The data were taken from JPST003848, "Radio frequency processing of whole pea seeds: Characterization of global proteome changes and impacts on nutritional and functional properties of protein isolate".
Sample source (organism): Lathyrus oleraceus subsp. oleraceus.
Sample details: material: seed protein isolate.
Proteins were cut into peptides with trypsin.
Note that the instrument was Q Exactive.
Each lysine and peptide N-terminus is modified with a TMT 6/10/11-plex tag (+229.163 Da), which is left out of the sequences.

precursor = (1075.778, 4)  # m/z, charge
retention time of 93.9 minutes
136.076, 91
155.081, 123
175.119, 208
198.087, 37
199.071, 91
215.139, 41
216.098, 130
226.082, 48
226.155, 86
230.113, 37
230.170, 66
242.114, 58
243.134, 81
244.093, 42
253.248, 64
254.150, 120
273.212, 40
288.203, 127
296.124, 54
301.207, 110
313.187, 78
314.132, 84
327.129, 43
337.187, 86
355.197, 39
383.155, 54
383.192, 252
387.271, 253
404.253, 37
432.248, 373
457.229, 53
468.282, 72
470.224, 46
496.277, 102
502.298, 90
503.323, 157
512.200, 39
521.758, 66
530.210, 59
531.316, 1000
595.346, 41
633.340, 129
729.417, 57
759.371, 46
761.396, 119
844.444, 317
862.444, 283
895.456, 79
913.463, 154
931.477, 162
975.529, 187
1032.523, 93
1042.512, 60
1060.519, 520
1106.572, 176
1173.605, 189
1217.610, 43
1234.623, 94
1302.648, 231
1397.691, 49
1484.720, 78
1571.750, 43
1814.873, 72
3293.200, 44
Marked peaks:
* 136.076 = immonium Y
* 155.081 = int(PG)
* 175.119 = y(1)
* 198.087 = int(NT-H2O)
* 215.139 = int(LT)
* 216.098 = int(NT)
* 226.082 = int(EN-H2O)
* 230.113 = int(TQ)
* 230.170 = whole tag
* 242.114 = int(SPG)
* 243.134 = int(EI)
* 244.093 = int(EN)
* 254.150 = int(PGV)
* 273.212 = a(1)
* 288.203 = y(2)
* 296.124 = int(PTD-H2O)
* 301.207 = b(1)
* 314.132 = int(PTD)
* 355.197 = int(ISPG)
* 383.192 = int(PGVE)
* 387.271 = y(3)
* 404.253 = a(2)
* 432.248 = b(2)
* 496.277 = int(PGVEL)
* 502.298 = y(4)
* 503.323 = a(3)
* 530.210 = int(PTDSE)
* 531.316 = b(3)
* 595.346 = int(PGVELV)
* 633.340 = y(5)
* 729.417 = b(5)
* 761.396 = y(6)
* 844.444 = b(6)
* 862.444 = y(7)
* 913.463 = b(7)-H2O
* 931.477 = b(7)
* 975.529 = y(8)
* 1032.523 = a(8)
* 1042.512 = b(8)-H2O
* 1060.519 = b(8)
* 1106.572 = y(9)
* 1173.605 = b(9)
* 1217.610 = y(10)-NH3
* 1234.623 = y(10)
* 1302.648 = b(10)
* 1397.691 = y(11)
* 1484.720 = y(12)
* 1571.750 = y(13)
* 1814.873 = b(15)-NH3
Match: AMVPTDSEIENTNISPGVELVESSSSYQMLTQMDVLR, probability 99%
Elemental formula: C179[13C]4H300N45[15N]O66S3 | Theoretical neutral mass: 4299.0799 Da | Matched intensity: 88% | Cleavages seen: 22 of 36 | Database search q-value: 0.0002 | Protein match: CBS domain-containing protein (KIW84_058323, A0A9D4X4N2) | Protein positions: 165-201 | Observed mass: 4299.083 Da